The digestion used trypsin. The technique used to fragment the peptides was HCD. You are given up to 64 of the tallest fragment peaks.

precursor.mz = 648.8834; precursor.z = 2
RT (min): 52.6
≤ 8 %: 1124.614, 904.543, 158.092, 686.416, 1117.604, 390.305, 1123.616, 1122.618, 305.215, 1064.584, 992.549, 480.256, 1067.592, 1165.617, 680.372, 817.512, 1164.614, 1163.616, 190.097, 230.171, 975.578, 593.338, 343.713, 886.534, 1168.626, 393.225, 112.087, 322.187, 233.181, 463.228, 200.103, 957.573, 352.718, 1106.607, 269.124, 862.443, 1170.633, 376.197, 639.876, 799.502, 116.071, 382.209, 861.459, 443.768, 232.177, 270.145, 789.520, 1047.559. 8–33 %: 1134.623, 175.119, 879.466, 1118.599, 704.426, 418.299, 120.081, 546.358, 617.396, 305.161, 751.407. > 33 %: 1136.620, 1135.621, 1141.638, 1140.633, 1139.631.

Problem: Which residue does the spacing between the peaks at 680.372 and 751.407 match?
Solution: The gap is 71.035, which matches alanine (A), residue mass 71.037.

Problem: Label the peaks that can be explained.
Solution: y1 (175.119), y2 (322.187), y3 (393.225), y4 (480.256), y5 (593.338), y6 (680.372), y7 (751.407), y8 (879.466), b1 (418.299), b2 (546.358), b3 (617.396), b4 (704.426), b5 (817.512), b6 (904.543), b7 (975.578), y1-NH3 (158.092), y2-NH3 (305.161), y3-NH3 (376.197), y4-NH3 (463.228), y8-H2O (861.459), y8-NH3 (862.443), b4-H2O (686.416), b5-H2O (799.502), b6-H2O (886.534), b7-H2O (957.573), a1 (390.305), a5 (789.520), precursor-H2O 2+ (639.876), Imm-R-NH3 (112.087), Imm-F (120.081), cleaved tag (305.215)

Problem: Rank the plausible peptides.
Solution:
1) [TMTpro]-LQASISAFR	0.99

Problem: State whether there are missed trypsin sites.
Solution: None were missed.